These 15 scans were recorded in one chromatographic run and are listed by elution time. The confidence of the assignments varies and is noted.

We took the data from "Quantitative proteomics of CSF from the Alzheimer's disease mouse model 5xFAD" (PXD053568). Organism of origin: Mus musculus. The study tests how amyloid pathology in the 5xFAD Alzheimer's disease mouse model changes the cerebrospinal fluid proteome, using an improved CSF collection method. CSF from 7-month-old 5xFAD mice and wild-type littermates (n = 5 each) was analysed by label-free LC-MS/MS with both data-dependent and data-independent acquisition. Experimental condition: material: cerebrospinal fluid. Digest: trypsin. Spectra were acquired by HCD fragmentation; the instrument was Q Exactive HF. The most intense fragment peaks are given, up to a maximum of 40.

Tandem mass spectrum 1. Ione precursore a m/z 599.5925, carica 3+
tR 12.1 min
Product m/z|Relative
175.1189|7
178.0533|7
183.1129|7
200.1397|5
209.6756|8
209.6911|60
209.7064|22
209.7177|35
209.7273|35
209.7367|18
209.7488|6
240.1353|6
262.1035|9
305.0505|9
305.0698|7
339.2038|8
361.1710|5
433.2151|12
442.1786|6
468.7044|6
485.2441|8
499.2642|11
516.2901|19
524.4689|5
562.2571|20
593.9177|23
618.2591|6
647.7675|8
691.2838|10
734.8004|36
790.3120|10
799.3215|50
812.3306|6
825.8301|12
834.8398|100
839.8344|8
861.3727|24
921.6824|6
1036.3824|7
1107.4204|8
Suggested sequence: KAESSPNAEPSDEGNSR plus a sodium ion in place of a proton (+21.982 Da), site not determined - 90%
Assignments: 175.12 [y1] | 183.11 [b2-NH3] | 200.14 [b2] | 433.22 [y4] | 468.70 [b9^2+] | 562.26 [y5] | 593.92 [prec-NH3^3+] | 618.26 [b12^2+] | 647.77 [y12^2+] | 691.28 [y13^2+] | 734.80 [y14^2+] | 790.31 [y15-H2O^2+] | 799.32 [y15^2+] | 825.83 [y16-H2O^2+] | 834.84 [y16^2+] | 861.37 [y8]

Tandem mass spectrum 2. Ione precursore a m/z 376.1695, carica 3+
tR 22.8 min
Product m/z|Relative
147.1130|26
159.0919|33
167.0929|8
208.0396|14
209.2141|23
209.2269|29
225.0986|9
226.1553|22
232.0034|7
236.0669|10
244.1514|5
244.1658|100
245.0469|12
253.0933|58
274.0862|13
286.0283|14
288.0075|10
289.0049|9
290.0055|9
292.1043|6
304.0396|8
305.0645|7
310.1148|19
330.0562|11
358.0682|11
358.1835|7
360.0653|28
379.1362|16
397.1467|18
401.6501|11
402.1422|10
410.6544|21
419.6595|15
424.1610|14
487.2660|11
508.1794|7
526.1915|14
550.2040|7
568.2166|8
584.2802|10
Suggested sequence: DHGSENGWPK - 99%
Assignments: 147.11 [y1] | 159.09 [immonium W] | 225.10 [a2] | 226.16 [y2-H2O] | 244.17 [y2] | 253.09 [b2] | 292.10 [b3-H2O] | 310.11 [b3] | 379.14 [b4-H2O] | 397.15 [b4] | 487.27 [y4] | 508.18 [b5-H2O] | 526.19 [b5] | 584.28 [y5-NH3]

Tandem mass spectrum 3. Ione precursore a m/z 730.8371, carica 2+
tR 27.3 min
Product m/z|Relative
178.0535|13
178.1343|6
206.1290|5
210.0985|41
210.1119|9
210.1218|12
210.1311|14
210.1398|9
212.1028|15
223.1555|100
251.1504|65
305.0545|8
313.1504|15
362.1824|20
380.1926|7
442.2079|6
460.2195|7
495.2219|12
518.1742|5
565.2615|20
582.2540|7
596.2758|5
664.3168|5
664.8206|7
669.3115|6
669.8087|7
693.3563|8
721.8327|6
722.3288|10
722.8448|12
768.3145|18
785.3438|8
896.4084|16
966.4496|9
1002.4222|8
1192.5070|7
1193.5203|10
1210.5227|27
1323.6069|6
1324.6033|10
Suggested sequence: HIEDSGEKPNTFS - 99%
Assignments: 212.10 [int PN] | 223.16 [a2] | 251.15 [b2] | 313.15 [int PNT] | 362.18 [b3-H2O] | 380.19 [b3] | 460.22 [int PNTF] | 495.22 [b4] | 565.26 [y5] | 582.25 [b5] | 669.31 [b12-H2O^2+] | 669.81 [b12-H2O^2+ isotope] | 693.36 [y6] | 721.83 [prec-H2O^2+] | 722.33 [prec-NH3^2+] | 768.31 [b7] | 896.41 [b8] | 966.45 [y9] | 1192.51 [y11-H2O] | 1193.52 [y11-H2O isotope] | 1210.52 [y11] | 1323.61 [y12]

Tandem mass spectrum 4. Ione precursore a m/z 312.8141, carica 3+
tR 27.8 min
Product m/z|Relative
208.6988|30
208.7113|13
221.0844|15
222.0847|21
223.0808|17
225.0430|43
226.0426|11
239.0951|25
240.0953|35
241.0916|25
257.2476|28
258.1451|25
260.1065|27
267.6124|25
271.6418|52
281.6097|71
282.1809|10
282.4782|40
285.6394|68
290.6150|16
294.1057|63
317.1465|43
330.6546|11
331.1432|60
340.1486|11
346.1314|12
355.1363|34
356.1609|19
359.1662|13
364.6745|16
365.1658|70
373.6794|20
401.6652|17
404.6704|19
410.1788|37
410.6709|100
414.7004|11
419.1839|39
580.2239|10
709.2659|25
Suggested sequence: unidentified

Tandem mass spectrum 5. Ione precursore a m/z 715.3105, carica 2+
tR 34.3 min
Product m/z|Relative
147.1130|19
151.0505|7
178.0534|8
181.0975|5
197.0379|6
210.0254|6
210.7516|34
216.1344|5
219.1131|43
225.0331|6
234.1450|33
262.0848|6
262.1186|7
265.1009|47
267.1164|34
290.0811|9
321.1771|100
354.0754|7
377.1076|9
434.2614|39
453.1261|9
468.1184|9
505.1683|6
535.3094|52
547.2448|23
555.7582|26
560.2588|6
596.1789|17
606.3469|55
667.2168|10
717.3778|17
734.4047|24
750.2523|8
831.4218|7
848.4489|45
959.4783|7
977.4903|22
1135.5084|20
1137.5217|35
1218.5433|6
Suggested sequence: unknown

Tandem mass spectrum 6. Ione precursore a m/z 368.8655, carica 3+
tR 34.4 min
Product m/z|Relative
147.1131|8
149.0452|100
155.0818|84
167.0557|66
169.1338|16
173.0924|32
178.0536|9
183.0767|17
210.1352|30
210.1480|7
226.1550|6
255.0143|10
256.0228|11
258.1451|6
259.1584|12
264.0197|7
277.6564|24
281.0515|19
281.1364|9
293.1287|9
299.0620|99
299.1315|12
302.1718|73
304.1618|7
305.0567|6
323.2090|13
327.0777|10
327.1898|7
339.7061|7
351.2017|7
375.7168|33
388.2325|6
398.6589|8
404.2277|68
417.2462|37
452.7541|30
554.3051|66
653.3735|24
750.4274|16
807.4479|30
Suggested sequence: EAPGPVHLRE - 99%
Assignments: 173.09 [a2] | 183.08 [b2-H2O] | 277.66 [y4^2+] | 302.17 [y8^3+] | 304.16 [y2] | 327.19 [y5^2+] | 351.20 [int PGPV] | 375.72 [y6^2+] | 404.23 [y7^2+] | 417.25 [y3] | 452.75 [y8^2+] | 554.31 [y4] | 653.37 [y5] | 750.43 [y6] | 807.45 [y7]

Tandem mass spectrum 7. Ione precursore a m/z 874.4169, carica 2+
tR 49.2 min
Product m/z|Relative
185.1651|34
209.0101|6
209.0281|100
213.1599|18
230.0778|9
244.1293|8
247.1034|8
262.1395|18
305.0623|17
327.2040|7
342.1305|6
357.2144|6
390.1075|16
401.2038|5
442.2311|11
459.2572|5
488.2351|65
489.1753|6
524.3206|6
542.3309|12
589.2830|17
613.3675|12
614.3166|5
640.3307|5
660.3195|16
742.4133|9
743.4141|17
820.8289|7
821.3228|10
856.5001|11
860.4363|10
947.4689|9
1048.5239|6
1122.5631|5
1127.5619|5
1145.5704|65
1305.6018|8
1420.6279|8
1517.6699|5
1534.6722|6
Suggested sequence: VINDC[+57.0215]PTSSLATPEDK picked at isotope +1 - 99%
Assignments: 185.17 [a2] | 213.16 [b2] | 230.08 [int ND] | 244.13 [y2-H2O] | 262.14 [y2] | 327.20 [b3] | 342.13 [int PED] | 390.11 [int NDC[+57.0215]] | 442.23 [b4] | 488.24 [y4] | 589.28 [y5] | 660.32 [y6] | 860.44 [y8] | 947.47 [y9] | 1048.52 [y10] | 1127.56 [y11-H2O] | 1145.57 [y11] | 1305.60 [y12] | 1420.63 [y13] | 1534.67 [y14]

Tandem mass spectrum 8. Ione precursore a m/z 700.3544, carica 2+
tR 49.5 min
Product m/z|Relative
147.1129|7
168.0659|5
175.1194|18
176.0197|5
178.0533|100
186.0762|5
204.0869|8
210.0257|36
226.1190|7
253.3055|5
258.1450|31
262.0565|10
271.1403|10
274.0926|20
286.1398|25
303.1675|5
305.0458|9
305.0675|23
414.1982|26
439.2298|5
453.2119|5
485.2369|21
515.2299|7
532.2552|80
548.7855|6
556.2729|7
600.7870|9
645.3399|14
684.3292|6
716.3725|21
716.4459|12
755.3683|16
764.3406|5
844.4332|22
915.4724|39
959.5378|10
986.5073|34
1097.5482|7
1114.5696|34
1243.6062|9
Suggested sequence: [+57.0215]-VEQAAQAIPMER - 85%
Assignments: 175.12 [y1] | 258.15 [a2] | 271.14 [int QAA] | 286.14 [b2] | 414.20 [b3] | 485.24 [b4] | 515.23 [y4-NH3] | 532.26 [y4] | 548.79 [y10-H2O^2+] | 556.27 [b5] | 645.34 [y5] | 684.33 [b6] | 716.37 [y6] | 755.37 [b7] | 844.43 [y7] | 915.47 [y8] | 986.51 [y9] | 1097.55 [y10-NH3] | 1114.57 [y10] | 1243.61 [y11]

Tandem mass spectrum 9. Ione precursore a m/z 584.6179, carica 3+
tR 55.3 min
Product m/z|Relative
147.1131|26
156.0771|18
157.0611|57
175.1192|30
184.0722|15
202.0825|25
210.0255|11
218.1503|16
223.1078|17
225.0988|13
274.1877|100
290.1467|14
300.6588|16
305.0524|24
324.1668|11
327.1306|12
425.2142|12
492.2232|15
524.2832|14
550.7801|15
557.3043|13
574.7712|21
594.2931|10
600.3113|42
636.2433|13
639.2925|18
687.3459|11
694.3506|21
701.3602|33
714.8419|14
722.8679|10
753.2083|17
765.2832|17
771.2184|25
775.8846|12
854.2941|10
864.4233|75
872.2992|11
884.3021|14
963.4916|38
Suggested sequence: not identified

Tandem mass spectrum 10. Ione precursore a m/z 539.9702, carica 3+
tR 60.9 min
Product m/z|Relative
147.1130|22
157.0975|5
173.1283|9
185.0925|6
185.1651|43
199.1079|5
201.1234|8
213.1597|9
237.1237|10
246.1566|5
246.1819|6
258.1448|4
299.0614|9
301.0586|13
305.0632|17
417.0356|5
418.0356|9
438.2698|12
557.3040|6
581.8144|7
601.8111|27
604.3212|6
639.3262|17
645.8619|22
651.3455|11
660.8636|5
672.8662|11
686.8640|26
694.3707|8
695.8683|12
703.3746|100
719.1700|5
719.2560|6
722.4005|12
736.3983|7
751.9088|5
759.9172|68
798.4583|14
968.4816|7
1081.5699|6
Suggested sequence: VLDAVRGSPAVDVAVK plus a sodium ion in place of a proton (+21.982 Da), site not determined - 90%
Assignments: 147.11 [y1] | 157.10 [int SP-CO] | 185.09 [int SP] | 185.17 [a2] | 213.16 [b2] | 246.18 [y2] | 601.81 [b12^2+] | 645.86 [y13^2+] | 651.35 [b13^2+] | 686.86 [b14^2+] | 694.37 [y14-H2O^2+] | 703.37 [y14^2+] | 736.40 [b15^2+] | 759.92 [y15^2+]

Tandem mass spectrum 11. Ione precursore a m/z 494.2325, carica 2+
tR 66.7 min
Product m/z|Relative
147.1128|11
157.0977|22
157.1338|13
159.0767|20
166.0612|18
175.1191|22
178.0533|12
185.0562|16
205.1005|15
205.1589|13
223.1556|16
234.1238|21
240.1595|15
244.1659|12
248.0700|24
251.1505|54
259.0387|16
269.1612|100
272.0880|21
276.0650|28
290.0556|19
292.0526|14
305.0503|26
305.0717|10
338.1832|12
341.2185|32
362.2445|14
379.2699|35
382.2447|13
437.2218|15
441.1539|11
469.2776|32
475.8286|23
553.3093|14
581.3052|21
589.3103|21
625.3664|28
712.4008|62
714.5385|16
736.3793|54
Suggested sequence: DC[+57.0215]SGVSLHL - 99%
Assignments: 248.07 [a2] | 251.15 [y2-H2O] | 269.16 [y2] | 276.07 [b2] | 338.18 [int SLH] | 382.24 [y3] | 469.28 [y4] | 625.37 [y6] | 712.40 [y7]

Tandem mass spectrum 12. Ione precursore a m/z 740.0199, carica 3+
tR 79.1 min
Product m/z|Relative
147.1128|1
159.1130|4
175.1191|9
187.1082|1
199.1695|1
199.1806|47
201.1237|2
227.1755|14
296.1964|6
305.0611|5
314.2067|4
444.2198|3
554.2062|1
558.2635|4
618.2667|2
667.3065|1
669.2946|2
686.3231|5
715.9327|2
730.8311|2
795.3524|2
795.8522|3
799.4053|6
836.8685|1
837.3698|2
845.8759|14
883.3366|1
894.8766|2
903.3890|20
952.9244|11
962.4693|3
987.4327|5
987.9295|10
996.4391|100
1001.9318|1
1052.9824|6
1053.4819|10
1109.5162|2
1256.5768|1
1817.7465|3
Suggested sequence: LISVDTEQSNFYLQNGPDR, carrying a sodium ion in place of a proton (+21.982 Da) at an undetermined site - 90%
Assignments: 159.11 [int SV-CO] | 175.12 [y1] | 187.11 [int SV] | 199.18 [a2] | 201.12 [int IS] | 227.18 [b2] | 296.20 [b3-H2O] | 314.21 [b3] | 444.22 [y4] | 558.26 [y5] | 669.29 [y6-NH3] | 686.32 [y6] | 795.35 [y13^2+] | 795.85 [y13^2+ isotope] | 799.41 [y7] | 836.87 [y14-H2O^2+] | 837.37 [y14-NH3^2+] | 845.88 [y14^2+] | 894.88 [y15-NH3^2+] | 903.39 [y15^2+] | 952.92 [y16^2+] | 962.47 [y8] | 987.43 [y17-H2O^2+] | 987.93 [y17-NH3^2+] | 996.44 [y17^2+] | 1052.98 [y18^2+] | 1053.48 [y18^2+ isotope] | 1109.52 [b10] | 1256.58 [b11]

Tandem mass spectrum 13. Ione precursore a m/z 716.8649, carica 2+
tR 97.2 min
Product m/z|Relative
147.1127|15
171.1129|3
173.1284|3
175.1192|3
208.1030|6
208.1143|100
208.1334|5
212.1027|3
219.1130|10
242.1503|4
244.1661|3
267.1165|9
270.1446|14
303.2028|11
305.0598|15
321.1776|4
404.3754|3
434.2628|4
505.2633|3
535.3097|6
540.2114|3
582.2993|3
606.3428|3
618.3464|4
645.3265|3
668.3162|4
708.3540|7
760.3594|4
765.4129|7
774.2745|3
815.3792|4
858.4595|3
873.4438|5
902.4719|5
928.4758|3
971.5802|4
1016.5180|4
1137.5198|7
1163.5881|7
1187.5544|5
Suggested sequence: [+27.9949]-AAVFNHFISDGVK - 85%
Assignments: 147.11 [y1] | 242.15 [a3] | 270.14 [b3] | 303.20 [y3] | 505.26 [y5] | 582.30 [y10^2+] | 618.35 [y6] | 668.32 [b6] | 708.35 [prec-NH3^2+] | 765.41 [y7] | 815.38 [b7] | 902.47 [y8] | 928.48 [b8] | 1016.52 [y9] | 1163.59 [y10] | 1187.55 [b11]

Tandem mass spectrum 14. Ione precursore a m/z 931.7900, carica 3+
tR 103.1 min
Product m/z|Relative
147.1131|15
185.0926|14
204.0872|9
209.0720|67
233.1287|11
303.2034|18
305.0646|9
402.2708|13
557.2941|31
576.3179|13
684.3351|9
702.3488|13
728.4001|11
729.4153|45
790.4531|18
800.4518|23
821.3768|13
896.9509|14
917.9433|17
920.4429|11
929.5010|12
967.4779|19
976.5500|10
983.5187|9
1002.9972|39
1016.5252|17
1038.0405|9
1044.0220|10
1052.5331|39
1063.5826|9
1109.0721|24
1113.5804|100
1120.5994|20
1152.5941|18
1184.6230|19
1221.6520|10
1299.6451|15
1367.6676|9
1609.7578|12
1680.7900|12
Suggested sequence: GDGPYSLVAVINSAQDAPSEAPTEVGVK with a sodium ion in place of a proton (+21.982 Da); the site is not settled - 90%
Assignments: 147.11 [y1] | 185.09 [int PS] | 303.20 [y3] | 402.27 [y4] | 557.29 [y11^2+] | 729.42 [y7] | 800.45 [y8] | 917.94 [y18^2+] | 929.50 [y9] | 967.48 [y19^2+] | 1003.00 [y20^2+] | 1016.53 [y10] | 1044.02 [y21-NH3^2+] | 1052.53 [y21^2+] | 1109.07 [y22^2+] | 1113.58 [y11] | 1152.59 [y23^2+] | 1184.62 [y12] | 1609.76 [b16] | 1680.79 [b17]

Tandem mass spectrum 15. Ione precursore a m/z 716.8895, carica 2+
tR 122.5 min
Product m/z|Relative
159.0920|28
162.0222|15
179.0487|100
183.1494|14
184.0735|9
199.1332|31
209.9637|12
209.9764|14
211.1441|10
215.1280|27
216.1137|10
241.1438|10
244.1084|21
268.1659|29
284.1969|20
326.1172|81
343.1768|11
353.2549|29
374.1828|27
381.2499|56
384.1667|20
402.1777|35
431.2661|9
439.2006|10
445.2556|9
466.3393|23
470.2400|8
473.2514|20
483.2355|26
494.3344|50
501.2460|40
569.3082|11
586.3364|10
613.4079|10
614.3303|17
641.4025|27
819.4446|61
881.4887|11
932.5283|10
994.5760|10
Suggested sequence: SAGWVIPIGLLFC[+57.0215] - 99%
Assignments: 159.09 [immonium W] | 179.05 [y1] | 183.15 [int IP-CO] | 211.14 [int IP] | 216.11 [int GW-CO] | 244.11 [int GW] | 268.17 [int PIG] | 284.20 [int IGL] | 326.12 [y2] | 343.18 [int GWV] | 374.18 [a4] | 381.25 [int IPIG] | 384.17 [b4-H2O] | 402.18 [b4] | 431.27 [int GLLF] | 439.20 [y3] | 473.25 [a5] | 483.24 [b5-H2O] | 494.33 [int PIGLL] | 501.25 [b5] | 586.34 [a6] | 614.33 [b6] | 641.40 [int PIGLLF] | 819.44 [y7] | 881.49 [b9] | 932.53 [y8] | 994.58 [b10]